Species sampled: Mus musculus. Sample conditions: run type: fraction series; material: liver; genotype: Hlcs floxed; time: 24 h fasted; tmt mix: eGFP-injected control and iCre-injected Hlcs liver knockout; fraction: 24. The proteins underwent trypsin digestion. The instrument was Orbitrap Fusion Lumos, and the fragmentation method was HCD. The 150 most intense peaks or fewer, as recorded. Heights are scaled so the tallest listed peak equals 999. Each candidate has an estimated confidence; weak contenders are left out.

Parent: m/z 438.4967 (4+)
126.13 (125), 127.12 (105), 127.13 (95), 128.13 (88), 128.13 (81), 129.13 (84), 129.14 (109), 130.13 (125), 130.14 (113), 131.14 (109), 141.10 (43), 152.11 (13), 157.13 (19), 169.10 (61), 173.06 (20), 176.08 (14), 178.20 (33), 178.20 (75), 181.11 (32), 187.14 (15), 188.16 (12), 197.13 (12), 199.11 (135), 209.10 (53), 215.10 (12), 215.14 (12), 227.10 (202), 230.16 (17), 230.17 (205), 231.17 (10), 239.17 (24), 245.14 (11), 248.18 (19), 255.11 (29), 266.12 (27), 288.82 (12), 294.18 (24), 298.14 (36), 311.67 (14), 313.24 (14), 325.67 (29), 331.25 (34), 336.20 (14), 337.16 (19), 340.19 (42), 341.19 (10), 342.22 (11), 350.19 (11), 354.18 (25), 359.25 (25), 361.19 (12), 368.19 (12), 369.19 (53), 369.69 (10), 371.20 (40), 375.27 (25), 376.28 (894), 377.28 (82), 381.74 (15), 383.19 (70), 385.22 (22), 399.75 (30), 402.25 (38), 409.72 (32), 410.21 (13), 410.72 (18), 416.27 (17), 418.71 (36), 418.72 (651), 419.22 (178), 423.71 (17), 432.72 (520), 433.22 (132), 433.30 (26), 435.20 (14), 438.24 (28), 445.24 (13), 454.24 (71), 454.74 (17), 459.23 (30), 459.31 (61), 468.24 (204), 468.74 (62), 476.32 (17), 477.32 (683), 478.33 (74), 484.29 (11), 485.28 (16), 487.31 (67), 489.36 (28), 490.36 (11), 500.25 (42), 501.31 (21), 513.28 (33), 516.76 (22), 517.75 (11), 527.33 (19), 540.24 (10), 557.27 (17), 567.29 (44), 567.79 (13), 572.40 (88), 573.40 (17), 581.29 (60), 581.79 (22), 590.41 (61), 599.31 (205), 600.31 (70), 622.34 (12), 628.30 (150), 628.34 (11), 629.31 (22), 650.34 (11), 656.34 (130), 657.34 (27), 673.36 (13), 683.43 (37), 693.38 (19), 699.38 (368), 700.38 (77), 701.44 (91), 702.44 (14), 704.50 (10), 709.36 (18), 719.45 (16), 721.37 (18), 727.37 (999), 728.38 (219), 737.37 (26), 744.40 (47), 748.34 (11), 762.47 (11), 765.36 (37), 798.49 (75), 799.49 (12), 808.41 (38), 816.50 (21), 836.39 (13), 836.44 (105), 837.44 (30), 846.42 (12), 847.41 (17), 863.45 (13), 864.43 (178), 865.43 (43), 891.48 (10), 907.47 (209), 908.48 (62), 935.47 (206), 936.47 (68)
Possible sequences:
1) VDRLDGAHAPELTK(tmt)	firm, 99%
Mods: a TMT 6/10/11-plex tag on K14 | Matched intensity: 77% | From protein: Glutaredoxin-3 (Glrx3, Q9CQM9) | Location: 99-112 | Observed mass: 1749.958 Da | Residues whose order the peaks leave open: V1-D2
Ion assignments:
126.13 → tag reporter
127.12 → tag reporter
127.13 → tag reporter
128.13 → tag reporter
128.13 → tag reporter
129.13 → tag reporter
129.14 → tag reporter
130.13 → tag reporter
130.14 → tag reporter
131.14 → tag reporter
141.10 → int. AP-CO
169.10 → int. AP
173.06 → int. DG
181.11 → int. AH-CO
187.14 → int. LT-CO
197.13 → int. LT-H2O
199.11 → int. PE-CO
209.10 → int. AH
215.10 → b2
215.14 → int. LT
227.10 → int. PE
230.16 → y2-H2O^2
230.17 → cleaved tag
231.17 → cleaved tag iso1
239.17 → y2^2
266.12 → int. GAH
288.82 → b8^3
298.14 → int. APE
337.16 → int. GAHA
340.19 → int. PEL
341.19 → int. PEL iso1
354.18 → b3-NH3
359.25 → y1-NH3
371.20 → b3
376.28 → y1
377.28 → y1 iso1
385.22 → int. DRL
399.75 → y5-H2O^2
423.71 → b8-H2O^2
432.72 → b8^2
433.22 → b8^2 iso1
435.20 → int. HAPE
459.23 → b13^3
459.31 → y2-H2O
468.24 → b9^2
468.74 → b9^2 iso1
477.32 → y2
478.33 → y2 iso1
484.29 → b4
500.25 → int. DRLD
516.76 → b10^2
572.40 → y3-H2O
573.40 → y3-H2O iso1
581.29 → b11^2
581.79 → b11^2 iso1
590.41 → y3
599.31 → b5
600.31 → b5 iso1
628.34 → a6
656.34 → b6
657.34 → b6 iso1
699.38 → a7
700.38 → a7 iso1
701.44 → y4-H2O
702.44 → y4-H2O iso1
709.36 → b7-H2O
719.45 → y4
727.37 → b7
728.38 → b7 iso1
798.49 → y5-H2O
799.49 → y5-H2O iso1
816.50 → y5
836.44 → a8
837.44 → a8 iso1
846.42 → b8-H2O
847.41 → b8-NH3
864.43 → b8
865.43 → b8 iso1
907.47 → a9
908.48 → a9 iso1
935.47 → b9
936.47 → b9 iso1